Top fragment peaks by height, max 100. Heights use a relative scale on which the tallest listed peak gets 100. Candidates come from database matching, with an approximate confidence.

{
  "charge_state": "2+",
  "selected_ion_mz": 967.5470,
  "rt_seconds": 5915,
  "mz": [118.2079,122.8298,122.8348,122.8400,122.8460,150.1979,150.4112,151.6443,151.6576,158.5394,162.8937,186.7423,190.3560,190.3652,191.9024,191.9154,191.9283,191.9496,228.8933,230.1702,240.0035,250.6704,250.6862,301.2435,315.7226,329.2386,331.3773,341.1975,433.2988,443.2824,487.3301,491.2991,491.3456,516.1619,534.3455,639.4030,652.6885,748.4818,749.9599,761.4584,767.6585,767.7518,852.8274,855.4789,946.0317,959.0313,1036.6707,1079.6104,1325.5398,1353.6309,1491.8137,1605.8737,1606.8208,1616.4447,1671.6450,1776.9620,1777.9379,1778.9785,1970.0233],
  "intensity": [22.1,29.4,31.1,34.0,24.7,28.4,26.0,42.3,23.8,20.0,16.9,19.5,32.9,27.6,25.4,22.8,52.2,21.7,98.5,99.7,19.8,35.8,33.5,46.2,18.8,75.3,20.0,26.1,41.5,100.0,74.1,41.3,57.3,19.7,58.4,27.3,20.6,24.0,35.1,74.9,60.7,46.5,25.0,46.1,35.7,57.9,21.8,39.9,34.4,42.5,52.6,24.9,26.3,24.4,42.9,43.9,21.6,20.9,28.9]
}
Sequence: [TMT6plex]-VNPVTDETTTLTGK[TMT6plex] (99%)
Formula: C78[13C]8H146N18[15N]2O29
Precursor error: +1.1 ppm
Matched intensity: 30%
Bonds covered: 7 of 13
Precursor neutral mass: 1933.079 Da
Order taken from the database: P3-V4, T5-D6, E7-T9, T10-L11, G13-K14
Labelled peaks: 433.30 (y2); 534.35 (y3); 748.48 (y5); 1079.61 (y8); 1491.81 (y12); 329.24 (b1); 443.28 (b2); 639.40 (b4); 855.48 (b6); 301.24 (a1); 959.03 (p-NH3^2+); 230.17 (intact tag)

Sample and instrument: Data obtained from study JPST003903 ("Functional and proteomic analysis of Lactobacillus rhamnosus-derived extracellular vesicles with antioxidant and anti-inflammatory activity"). The material is from Lacticaseibacillus rhamnosus. The study compares the proteomes of naturally secreted extracellular vesicles (EVs) and artificially generated cell-derived vesicles (CDVs) from a water kefir isolate of Lactobacillus rhamnosus. The vesicle types were also compared in antioxidant and anti-inflammatory cell assays. Six samples were TMT 6-plex labelled and pooled into one LC-MS/MS run. Experimental condition: strain: BS-Pro-8 (KCTC 15876BP); material: bacterial vesicles (extracellular vesicles and cell-derived vesicles, pooled); method: TMT 6-plex, nano-LC C18, Orbitrap Exploris 480; tmt channels: extracellular vesicles and cell-derived vesicles. The proteins had been digested by trypsin. Fragmentation: HCD.